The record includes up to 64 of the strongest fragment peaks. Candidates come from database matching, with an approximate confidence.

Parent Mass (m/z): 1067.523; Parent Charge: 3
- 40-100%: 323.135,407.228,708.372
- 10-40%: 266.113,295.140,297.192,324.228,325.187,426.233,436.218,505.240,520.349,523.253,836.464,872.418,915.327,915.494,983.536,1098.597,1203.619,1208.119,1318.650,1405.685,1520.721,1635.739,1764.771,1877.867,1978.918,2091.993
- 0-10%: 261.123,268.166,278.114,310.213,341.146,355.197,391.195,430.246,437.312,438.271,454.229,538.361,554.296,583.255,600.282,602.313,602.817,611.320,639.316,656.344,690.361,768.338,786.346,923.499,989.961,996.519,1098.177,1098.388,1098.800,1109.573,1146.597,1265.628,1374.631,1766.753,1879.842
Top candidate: EGPGLSMNPLLLTLEDDSDGYFKPGFPYK
Est. probability: 0.99
Modifications: none; Calculated mass: 3199.5424 Da; Explained intensity: 73%; Precursor neutral mass: 3199.547 Da; Stretches of unproven order: E1-G4, S6-N8, P9-L11, P27-K29
Matched peaks: 708.37 (y6), 407.23 (y3), 323.14 (b4-H2O), 1203.62 (y10), 324.23 (internal-PLL), 1978.92 (y17), 266.11 (b3-H2O), 836.46 (y7), 1764.77 (y15), 1635.74 (y14), 983.54 (y8), 436.22 (b5-H2O), 1877.87 (y16), 1405.69 (y12), 2091.99 (y18), 523.25 (b6-H2O), 1520.72 (y13), 1208.12 (y21++), 426.23 (a5), 325.19 (internal-NPL), 1318.65 (y11), 454.23 (b5), 437.31 (internal-PLLL), 438.27 (internal-NPLL), 430.25 (internal-FKPG), 1109.57 (b11), 538.36 (internal-PLLLT), 341.15 (b4), 611.32 (y5), 261.12 (internal-PY), 600.28 (internal-PGLSMN), 355.20 (internal-PGLS), 786.35 (b8), 768.34 (b8-H2O), 602.82 (y10++ isotope), 602.31 (y10++), 989.96 (y17++), 554.30 (y4), 1146.60 (y9), 268.17 (internal-PGL)

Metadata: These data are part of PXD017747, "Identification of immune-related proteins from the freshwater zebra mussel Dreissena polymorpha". Species sampled: Dreissena polymorpha. The sample was digested using trypsin. The spectra were recorded on Q Exactive HF.